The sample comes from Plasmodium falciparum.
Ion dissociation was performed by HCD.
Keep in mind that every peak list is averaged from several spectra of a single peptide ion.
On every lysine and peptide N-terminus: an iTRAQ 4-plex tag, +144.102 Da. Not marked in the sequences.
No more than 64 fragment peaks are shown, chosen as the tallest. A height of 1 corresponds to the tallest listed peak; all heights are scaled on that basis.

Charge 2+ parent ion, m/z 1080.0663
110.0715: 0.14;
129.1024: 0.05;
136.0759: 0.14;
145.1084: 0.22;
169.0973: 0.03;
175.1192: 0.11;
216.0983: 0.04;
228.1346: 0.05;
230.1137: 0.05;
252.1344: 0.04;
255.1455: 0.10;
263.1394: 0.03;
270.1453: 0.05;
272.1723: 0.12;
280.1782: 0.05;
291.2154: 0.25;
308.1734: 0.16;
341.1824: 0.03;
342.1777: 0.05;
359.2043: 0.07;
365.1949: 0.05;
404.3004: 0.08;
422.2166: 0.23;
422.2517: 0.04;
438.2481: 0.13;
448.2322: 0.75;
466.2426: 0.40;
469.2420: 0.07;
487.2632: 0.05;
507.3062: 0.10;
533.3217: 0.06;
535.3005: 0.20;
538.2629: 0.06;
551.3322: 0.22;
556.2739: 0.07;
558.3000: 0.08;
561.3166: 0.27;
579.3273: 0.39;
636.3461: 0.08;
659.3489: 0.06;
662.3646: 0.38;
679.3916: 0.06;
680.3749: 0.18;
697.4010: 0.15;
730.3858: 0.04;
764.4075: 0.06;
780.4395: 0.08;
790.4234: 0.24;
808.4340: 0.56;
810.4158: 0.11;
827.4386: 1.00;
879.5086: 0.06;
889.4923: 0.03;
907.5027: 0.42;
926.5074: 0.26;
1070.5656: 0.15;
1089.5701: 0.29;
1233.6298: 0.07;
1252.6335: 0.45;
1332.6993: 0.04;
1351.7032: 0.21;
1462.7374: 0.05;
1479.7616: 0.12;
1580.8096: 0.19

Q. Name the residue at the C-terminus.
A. Arginine, i.e. R.

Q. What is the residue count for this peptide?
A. A total of 18 residues.

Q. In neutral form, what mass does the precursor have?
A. 2158.118 Da, obtained as 2 × (m/z − 1.00728).

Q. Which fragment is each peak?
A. imm. Y = 136.08; intact tag = 145.11; int. PA = 169.10; y1 = 175.12; int. QS = 216.10; int. QV = 228.13; int. TQ = 230.11; int. PAT-H2O = 252.13; y2-NH3 = 255.15; int. VY = 263.14; int. PAT = 270.15; y2 = 272.17; a1 = 280.18; b1 = 308.17; int. PATA = 341.18; y3-NH3 = 342.18; y3 = 359.20; b2 = 365.19; a3 = 438.25; b3-H2O = 448.23; b3 = 466.24; int. PATAQ = 469.24; y4 = 487.26; a4 = 551.33; int. PATAQS = 556.27; y5 = 558.30; b4-H2O = 561.32; b4 = 579.33; y6 = 659.35; b5-H2O = 662.36; b5 = 680.37; y7 = 730.39; a6 = 780.44; b6-H2O = 790.42; b6 = 808.43; y8-NH3 = 810.42; y8 = 827.44; a7 = 879.51; b7-H2O = 889.49; b7 = 907.50; y9 = 926.51; b8 = 1070.57; y10 = 1089.57; b9 = 1233.63; y11 = 1252.63; b10 = 1332.70; y12 = 1351.70; y13-NH3 = 1462.74; y13 = 1479.76; y14 = 1580.81

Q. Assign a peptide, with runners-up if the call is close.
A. YGTITQVYYVPATAQSPR
ID confidence: 99%

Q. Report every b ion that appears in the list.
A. b1, b2, b3, b4, b5, b6, b7, b8, b9 and b10.